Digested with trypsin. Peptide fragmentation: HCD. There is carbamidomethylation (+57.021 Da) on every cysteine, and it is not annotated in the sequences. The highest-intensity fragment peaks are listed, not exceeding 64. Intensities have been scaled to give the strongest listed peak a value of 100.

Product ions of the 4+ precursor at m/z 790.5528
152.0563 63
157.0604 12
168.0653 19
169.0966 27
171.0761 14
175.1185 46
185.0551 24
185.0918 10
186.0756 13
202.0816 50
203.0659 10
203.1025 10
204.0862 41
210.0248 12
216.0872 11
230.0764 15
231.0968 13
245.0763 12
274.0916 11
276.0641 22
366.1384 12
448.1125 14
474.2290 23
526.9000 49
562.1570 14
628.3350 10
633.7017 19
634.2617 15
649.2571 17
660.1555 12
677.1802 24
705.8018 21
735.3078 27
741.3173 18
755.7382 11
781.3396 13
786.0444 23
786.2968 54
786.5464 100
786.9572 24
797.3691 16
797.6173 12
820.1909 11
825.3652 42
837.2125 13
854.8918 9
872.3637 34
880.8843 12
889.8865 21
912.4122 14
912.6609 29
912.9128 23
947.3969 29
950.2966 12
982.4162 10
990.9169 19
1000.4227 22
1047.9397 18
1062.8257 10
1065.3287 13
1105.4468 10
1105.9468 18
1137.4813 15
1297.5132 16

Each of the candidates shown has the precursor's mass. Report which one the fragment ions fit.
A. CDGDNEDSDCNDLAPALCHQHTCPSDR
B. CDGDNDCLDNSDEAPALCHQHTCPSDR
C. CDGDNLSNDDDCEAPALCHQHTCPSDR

B
Per candidate, the matched b and y ions number 16 for A, 25 for B and 17 for C.

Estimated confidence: 99%
Fragment annotation: 169.0966 is AP internal; 175.1185 is y1; 185.0551 is SD-H2O internal; 185.0918 is PS internal; 202.0816 is NS internal; 203.0659 is SD internal; 230.0764 is DN internal; 245.0763 is DE internal; 276.0641 is b2; 448.1125 is b4; 474.2290 is y4; 526.9000 is y13³⁺; 562.1570 is b5; 634.2617 is y5; 649.2571 is y10²⁺; 660.1555 is b6-NH3; 677.1802 is b6; 705.8018 is y11²⁺; 735.3078 is y6; 741.3173 is y12²⁺; 781.3396 is y13-NH3²⁺; 786.0444 is precursor-H2O⁴⁺; 786.2968 is precursor-NH3⁴⁺; 786.5464 is precursor-NH3⁴⁺ M+1; 820.1909 is b7-NH3; 825.3652 is y14²⁺; 837.2125 is b7; 872.3637 is y7; 880.8843 is y15-H2O²⁺; 889.8865 is y15²⁺; 947.3969 is y16²⁺; 950.2966 is b8; 982.4162 is y8-H2O; 990.9169 is y17²⁺; 1000.4227 is y8; 1047.9397 is y18²⁺; 1065.3287 is b9; 1105.4468 is y19²⁺; 1105.9468 is y19²⁺ M+1; 1137.4813 is y9; 1297.5132 is y10